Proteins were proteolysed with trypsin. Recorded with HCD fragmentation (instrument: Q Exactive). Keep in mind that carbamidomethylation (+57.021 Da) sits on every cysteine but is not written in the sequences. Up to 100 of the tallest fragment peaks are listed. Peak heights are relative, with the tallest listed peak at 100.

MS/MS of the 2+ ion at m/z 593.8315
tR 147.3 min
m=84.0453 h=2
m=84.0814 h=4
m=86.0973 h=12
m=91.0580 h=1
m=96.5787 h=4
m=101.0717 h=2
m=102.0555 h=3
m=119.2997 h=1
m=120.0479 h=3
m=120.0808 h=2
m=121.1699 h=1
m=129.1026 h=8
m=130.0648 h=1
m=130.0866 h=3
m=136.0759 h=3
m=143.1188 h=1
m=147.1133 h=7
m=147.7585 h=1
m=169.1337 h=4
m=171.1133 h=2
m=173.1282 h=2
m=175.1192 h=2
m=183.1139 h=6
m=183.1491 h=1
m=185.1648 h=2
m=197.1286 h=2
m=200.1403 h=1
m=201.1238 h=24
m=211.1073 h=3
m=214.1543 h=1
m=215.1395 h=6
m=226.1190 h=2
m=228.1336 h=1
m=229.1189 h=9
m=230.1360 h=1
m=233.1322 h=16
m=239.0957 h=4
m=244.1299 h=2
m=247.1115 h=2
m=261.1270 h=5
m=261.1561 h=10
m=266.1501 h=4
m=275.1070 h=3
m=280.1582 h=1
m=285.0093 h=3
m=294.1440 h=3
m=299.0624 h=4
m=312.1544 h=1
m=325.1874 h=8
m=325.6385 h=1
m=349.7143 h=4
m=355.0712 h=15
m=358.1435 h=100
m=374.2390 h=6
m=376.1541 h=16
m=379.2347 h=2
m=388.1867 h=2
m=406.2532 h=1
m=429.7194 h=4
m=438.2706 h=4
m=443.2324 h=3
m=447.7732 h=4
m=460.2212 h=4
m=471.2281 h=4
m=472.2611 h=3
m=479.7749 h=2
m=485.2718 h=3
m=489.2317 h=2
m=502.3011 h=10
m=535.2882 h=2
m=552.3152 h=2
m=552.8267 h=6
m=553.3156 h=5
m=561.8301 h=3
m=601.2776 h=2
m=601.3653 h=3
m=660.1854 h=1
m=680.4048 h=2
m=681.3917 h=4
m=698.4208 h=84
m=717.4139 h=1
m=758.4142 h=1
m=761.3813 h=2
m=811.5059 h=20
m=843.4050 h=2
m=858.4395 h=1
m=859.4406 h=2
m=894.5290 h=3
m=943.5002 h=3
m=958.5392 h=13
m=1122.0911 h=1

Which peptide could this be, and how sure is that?
1) EVM(ox)LPVQLNK | 0.99

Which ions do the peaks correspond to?
358.1435 (b(3)-H2O+); 698.4208 (y(6)+); 201.1238 (a(2)+); 811.5059 (y(7)+); 376.1541 (b(3)+); 233.1322 (M(ox)L-CO internal); 958.5392 (y(8)+); 86.0973 (imm L/I); 261.1561 (y(2)+); 502.3011 (y(4)+); 229.1189 (b(2)+); 129.1026 (y(1)-H2O+); 325.1874 (PVQ internal); 147.1133 (y(1)+); 374.2390 (y(3)+); 261.1270 (M(ox)L internal); 681.3917 (y(6)-NH3+); 438.2706 (LPVQ internal); 447.7732 (y(8)-CH4SO++); 471.2281 (b(4)-H2O+); 349.7143 (y(6)++); 84.0814 (imm K-NH3); 169.1337 (PV-CO internal); 485.2718 (y(4)-NH3+); 102.0555 (a(1)+); 211.1073 (b(2)-H2O+); 561.8301 (precursor-CH4SO++); 601.3653 (y(5)+); 130.0866 (y(1)-NH3+); 552.3152 (PVQLN internal); 479.7749 (y(8)++); 197.1286 (PV internal); 247.1115 (VM(ox) internal); 84.0453 (imm E-H2O); 244.1299 (y(2)-NH3+); 101.0717 (imm Q); 406.2532 (y(7)++); 312.1544 (b(3)-CH4SO+); 200.1403 (VQ-CO internal); 228.1336 (VQ internal)

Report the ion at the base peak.
The annotation at m/z 358.1435 is b(3)-H2O+, which stands for the first 3 residues (EVM), charge 1+ after loss of water.